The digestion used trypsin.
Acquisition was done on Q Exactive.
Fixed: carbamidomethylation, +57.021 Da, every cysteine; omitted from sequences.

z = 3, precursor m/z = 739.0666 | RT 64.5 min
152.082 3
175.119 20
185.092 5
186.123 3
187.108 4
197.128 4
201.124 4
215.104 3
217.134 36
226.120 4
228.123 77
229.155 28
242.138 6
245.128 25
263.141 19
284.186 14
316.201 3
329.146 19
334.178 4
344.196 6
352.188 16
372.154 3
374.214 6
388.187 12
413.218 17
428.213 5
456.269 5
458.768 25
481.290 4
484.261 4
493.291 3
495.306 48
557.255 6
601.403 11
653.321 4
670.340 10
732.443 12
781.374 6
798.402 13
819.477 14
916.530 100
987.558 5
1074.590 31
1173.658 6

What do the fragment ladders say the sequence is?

Taking the precursor at m/z 739.0666 with its charge of 3+, we get a neutral mass of 2214.178 Da.

y series (read from the C-terminus; start 19.018, water plus a proton):
y1 175.119: +156.101 = R
y? 601.403: +426.284 = an unresolved gap
y? 732.443: +131.040 = M
y? 819.477: +87.034 = S
y? 916.530: +97.053 = P
y? 987.558: +71.028 = A
y? 1074.590: +87.032 = S
y? 1173.658: +99.068 = V
Remaining mass between the last y ion and MH+: 1041.53 = an unresolved gap

The b ions, taken from the N-terminus, build up from a proton (1.007):
b2 215.104: +214.097 = a mass that would fit D + V
b3 329.146: +114.042 = N
b4 428.213: +99.067 = V
b5 557.255: +129.042 = E
b6 670.340: +113.085 = L/I
b7 798.402: +128.062 = Q

b 798.402 plus y 1173.658 differs from the neutral mass plus two protons by 244.13 = a mass that would fit F + P, or L/I + M

So far the sequence reads <214.097>NVELQ<244.13>VSAPSM<426.284>R, with masses in place of the unread parts. L is written for L/I.

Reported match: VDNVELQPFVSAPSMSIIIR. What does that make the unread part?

214.097 Da is VD, whose residues add up to 214.095.
244.13 Da is PF, whose residues add up to 244.121.
426.284 Da is SIII, whose residues add up to 426.284.
The peptide's calculated mass is 2214.172 Da.

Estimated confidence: 99%
What each peak is: 175.119 is y1 | 601.403 is y5 | 732.443 is y6 | 819.477 is y7 | 916.530 is y8 | 458.768 is y8 2+ | 987.558 is y9 | 1074.590 is y10 | 1173.658 is y11 | 215.104 is b2 | 329.146 is b3 | 428.213 is b4 | 557.255 is b5 | 670.340 is b6 | 798.402 is b7 | 653.321 is b6-NH3 | 781.374 is b7-NH3 | 187.108 is a2 | 185.092 is internal-PS | 201.124 is internal-SI | 217.134 is internal-PF-CO | 226.120 is internal-QP | 245.128 is internal-PF | 334.178 is internal-FVS | 344.196 is internal-PFV